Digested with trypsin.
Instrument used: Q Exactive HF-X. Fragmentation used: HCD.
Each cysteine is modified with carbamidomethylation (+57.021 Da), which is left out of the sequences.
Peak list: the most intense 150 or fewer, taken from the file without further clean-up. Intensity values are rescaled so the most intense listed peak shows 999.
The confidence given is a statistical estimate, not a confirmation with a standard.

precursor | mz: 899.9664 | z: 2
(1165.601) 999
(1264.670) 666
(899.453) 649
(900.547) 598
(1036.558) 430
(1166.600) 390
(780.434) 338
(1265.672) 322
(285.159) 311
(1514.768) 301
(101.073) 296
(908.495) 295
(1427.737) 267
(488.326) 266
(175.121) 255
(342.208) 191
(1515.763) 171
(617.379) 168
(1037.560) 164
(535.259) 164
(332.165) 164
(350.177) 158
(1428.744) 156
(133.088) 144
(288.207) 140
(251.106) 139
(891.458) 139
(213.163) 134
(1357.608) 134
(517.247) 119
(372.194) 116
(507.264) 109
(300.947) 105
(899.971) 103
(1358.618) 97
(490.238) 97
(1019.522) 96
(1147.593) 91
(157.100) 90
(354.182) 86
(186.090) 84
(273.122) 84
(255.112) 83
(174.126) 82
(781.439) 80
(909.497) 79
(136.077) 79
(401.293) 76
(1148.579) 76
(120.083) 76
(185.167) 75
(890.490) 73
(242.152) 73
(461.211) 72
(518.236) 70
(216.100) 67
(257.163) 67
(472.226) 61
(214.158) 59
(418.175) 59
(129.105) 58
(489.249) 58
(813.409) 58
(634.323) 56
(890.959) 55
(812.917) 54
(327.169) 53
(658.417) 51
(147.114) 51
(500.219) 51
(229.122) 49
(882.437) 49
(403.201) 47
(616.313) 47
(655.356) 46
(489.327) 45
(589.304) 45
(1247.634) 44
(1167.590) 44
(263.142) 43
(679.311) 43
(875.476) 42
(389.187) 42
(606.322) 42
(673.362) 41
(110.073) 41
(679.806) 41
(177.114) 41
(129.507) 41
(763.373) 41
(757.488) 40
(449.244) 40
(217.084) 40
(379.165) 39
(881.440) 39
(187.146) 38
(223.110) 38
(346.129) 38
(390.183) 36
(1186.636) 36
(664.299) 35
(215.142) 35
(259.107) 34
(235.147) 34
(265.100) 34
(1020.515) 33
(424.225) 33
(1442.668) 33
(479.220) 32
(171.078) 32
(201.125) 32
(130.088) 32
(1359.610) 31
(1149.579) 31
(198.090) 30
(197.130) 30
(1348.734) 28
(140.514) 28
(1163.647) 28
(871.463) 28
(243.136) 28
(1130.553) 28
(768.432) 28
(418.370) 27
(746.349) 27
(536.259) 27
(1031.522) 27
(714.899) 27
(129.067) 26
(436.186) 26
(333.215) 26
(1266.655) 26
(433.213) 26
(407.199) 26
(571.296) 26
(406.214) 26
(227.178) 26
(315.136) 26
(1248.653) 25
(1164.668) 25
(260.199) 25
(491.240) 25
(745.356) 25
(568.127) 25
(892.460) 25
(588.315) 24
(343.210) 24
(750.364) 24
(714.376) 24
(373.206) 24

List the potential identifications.
#1 VGQSYVEQQYESLLR: 99%

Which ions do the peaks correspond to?
101.073 [immonium Q], 129.105 [a2], 136.077 [immonium Y], 157.100 [b2], 175.121 [y1], 186.090 [GQ internal], 198.090 [QS-H2O internal], 201.125 [SL internal], 216.100 [QS internal], 217.084 [ES internal], 223.110 [SY-CO internal], 227.178 [LL internal], 229.122 [VE internal], 235.147 [YV-CO internal], 251.106 [SY internal], 255.112 [GQS-H2O internal], 257.163 [a3], 263.142 [YV internal], 273.122 [GQS internal], 285.159 [b3], 288.207 [y2], 332.165 [SYV-H2O internal], 350.177 [SYV internal], 354.182 [b4-H2O], 372.194 [b4], 379.165 [QSY internal], 401.293 [y3], 436.186 [GQSY internal], 479.220 [SYVE internal], 488.326 [y4], 489.327 [y4 iso1], 507.264 [a5], 517.247 [b5-H2O], 518.236 [b5-NH3], 535.259 [b5], 536.259 [b5 iso1], 616.313 [b6-H2O], 634.323 [b6], 714.376 [y11²⁺], 745.356 [b7-H2O], 746.349 [b7-NH3], 763.373 [b7], 780.434 [y6], 781.439 [y6 iso1], 812.917 [y13-H2O²⁺], 813.409 [y13-NH3²⁺], 890.490 [y7-H2O], 890.959 [p-H2O²⁺], 891.458 [p-NH3²⁺], 908.495 [y7], 909.497 [y7 iso1], 1019.522 [y8-NH3], 1036.558 [y8], 1037.560 [y8 iso1], 1147.593 [y9-H2O], 1148.579 [y9-NH3], 1149.579 [y9-NH3 iso1], 1165.601 [y9], 1166.600 [y9 iso1], 1247.634 [y10-NH3], 1264.670 [y10], 1265.672 [y10 iso1], 1427.737 [y11], 1428.744 [y11 iso1], 1514.768 [y12], 1515.763 [y12 iso1]

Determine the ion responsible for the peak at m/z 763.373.
At m/z 763.373: b7, corresponding to the first 7 residues (VGQSYVE), charge 1+.